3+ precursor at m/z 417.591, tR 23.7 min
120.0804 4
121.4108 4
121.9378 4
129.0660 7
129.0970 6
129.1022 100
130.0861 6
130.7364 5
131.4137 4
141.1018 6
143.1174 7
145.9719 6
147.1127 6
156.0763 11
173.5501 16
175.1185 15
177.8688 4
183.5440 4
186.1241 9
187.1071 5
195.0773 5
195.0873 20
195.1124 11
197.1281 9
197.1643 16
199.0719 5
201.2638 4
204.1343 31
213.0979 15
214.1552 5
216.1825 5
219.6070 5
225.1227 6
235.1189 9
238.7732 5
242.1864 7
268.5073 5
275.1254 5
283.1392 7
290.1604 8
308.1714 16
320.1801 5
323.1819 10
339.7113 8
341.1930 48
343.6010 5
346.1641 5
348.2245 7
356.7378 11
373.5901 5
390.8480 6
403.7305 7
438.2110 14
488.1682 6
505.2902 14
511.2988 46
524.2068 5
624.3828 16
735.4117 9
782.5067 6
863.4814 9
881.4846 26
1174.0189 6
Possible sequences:
1) KLKEQLGIHGK, probability 0.50
2) KIKEQLGIHGK, probability 0.50
Mass alone cannot separate the I and L versions.
Ions assigned for the first candidate: 129.1022 -> y1-H2O, 130.0861 -> y1-NH3, 147.1127 -> y1, 186.1241 -> y2-H2O, 187.1071 -> y2-NH3, 204.1343 -> y2, 242.1864 -> b2, 308.1714 -> GIH internal, 323.1819 -> y3-H2O, 341.1930 -> y3, 505.2902 -> y9²⁺, 511.2988 -> y5, 624.3828 -> y6, 735.4117 -> y7-NH3, 863.4814 -> y8-H2O, 881.4846 -> y8

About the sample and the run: Proteins were digested with trypsin. Instrument used: Orbitrap Fusion.